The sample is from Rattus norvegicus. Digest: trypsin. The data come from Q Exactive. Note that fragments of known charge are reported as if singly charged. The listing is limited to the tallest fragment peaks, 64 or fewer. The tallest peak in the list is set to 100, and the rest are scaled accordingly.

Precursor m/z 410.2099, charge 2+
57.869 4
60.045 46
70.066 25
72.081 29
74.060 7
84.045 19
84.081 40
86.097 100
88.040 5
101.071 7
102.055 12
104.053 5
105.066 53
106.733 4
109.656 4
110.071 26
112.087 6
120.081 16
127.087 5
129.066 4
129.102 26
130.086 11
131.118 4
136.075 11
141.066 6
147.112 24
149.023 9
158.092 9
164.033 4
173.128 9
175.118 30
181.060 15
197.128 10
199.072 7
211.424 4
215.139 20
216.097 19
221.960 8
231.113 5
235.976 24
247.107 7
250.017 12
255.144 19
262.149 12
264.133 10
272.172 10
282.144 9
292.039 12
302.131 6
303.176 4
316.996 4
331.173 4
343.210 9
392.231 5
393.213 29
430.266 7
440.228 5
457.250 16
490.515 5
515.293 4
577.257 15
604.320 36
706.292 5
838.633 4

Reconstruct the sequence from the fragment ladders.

Precursor: m/z 410.2099; charge: 2+; neutral mass: 818.405 Da.

y fragments, read from the C-terminus, starting with one water and one proton (19.018):
y1 175.118: +156.100 = R
y2 272.172: +97.054 = P
y3 343.210: +71.038 = A
y4 457.250: +114.040 = N
y5 604.320: +147.070 = F
Remainder from the last y ion to MH+: 215.09 = a gap (could be N + T, or Q + S, in either order)

Together the steps give {215.09}FNAPR, with each open stretch written as its mass.

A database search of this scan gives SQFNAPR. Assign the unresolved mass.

The gap of 215.09 is SQ, calculated 215.091.
Whole peptide: calculated 818.404 Da, measured 818.405.

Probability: 0.99
Fragment ions: 60.045 -> a1; 70.066 -> Imm-P; 84.045 -> Imm-Q-17; 101.071 -> Imm-Q; 112.087 -> Imm-R-17; 120.081 -> Imm-F; 158.092 -> y1-17; 175.118 -> y1; 199.072 -> b2-17; 216.097 -> b2; 255.144 -> y2-17; 272.172 -> y2; 343.210 -> y3; 440.228 -> y4-17; 457.250 -> y4; 604.320 -> y5